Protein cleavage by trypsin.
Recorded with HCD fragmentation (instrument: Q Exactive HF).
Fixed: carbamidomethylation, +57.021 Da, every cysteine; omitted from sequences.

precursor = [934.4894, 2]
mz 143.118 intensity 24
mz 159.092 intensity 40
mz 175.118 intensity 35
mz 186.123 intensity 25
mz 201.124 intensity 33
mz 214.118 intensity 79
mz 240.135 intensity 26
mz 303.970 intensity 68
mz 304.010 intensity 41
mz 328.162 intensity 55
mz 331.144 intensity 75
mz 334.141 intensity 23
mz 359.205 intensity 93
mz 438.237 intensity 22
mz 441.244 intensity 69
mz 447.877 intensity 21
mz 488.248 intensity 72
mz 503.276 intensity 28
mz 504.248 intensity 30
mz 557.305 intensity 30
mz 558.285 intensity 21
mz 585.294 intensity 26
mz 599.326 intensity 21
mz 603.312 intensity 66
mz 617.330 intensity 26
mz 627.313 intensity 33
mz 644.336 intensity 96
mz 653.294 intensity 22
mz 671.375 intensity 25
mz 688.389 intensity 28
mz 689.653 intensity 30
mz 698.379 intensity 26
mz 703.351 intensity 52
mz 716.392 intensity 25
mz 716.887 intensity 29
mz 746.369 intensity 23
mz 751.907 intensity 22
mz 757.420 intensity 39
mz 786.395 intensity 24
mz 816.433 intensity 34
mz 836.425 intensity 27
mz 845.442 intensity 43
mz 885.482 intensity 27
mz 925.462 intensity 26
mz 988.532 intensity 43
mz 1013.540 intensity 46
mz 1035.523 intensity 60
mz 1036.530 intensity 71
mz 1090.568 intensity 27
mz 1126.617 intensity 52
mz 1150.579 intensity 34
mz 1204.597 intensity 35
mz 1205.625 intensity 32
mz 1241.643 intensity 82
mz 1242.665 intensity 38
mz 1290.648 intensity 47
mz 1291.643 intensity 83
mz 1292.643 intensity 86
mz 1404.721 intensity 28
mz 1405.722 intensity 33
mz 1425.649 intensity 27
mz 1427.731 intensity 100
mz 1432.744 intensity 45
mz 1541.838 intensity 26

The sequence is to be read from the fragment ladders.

The precursor m/z of 934.4894 at charge 2+ translates to a neutral mass of 1866.964 Da.

Reading the y ions from the C-terminus, with water plus a proton (19.018) as the start:
y1 175.118: +156.100 = R
y3 359.205: +184.087 = a gap that fits P + S (order open)
y4 488.248: +129.043 = E
y(n) 644.336: +156.088 = a gap that fits R, or G + V (order open)
y(n) 757.420: +113.084 = L/I
y(n) 885.482: +128.062 = Q
y(n) 1013.540: +128.058 = Q
y(n) 1126.617: +113.077 = L/I
y(n) 1241.643: +115.026 = D
y(n) 1427.731: +186.088 = W
Subtracting the last y ion from MH+: 440.24 = a stretch that the mass alone does not identify

From the N-terminus, the b series, with one proton (1.007) as its origin:
b2 214.118: +213.111 = a gap that fits G + R, or N + V (order open)
b3 328.162: +114.044 = N
b4 441.244: +113.082 = L/I

These steps get as far as (213.111 Da)NLWDLQQL(156.088 Da)E(184.087 Da)R, leaving the gaps open. L is written for L/I.

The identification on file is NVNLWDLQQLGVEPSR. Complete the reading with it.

213.111 Da is NV, whose residues add up to 213.111.
156.088 Da is GV, whose residues add up to 156.090.
184.087 Da is PS, whose residues add up to 184.085.
Total: 1866.959 Da calculated, 1866.964 Da from the precursor.

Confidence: very high, 99%
What each peak is: 159.092 = imm(W), 175.118 = y1, 186.123 = a2, 214.118 = b2, 328.162 = b3, 359.205 = y3, 441.244 = b4, 488.248 = y4, 644.336 = y6, 757.420 = y7, 885.482 = y8, 1013.540 = y9, 1126.617 = y10, 1241.643 = y11, 1427.731 = y12
Looks chimeric with: AVCMLSNTTAIAEAWAR (2+, m/z 932.96): 331.144 = b3, 503.276 = y4, 703.351 = y6, 816.433 = y7, 1290.648 = y12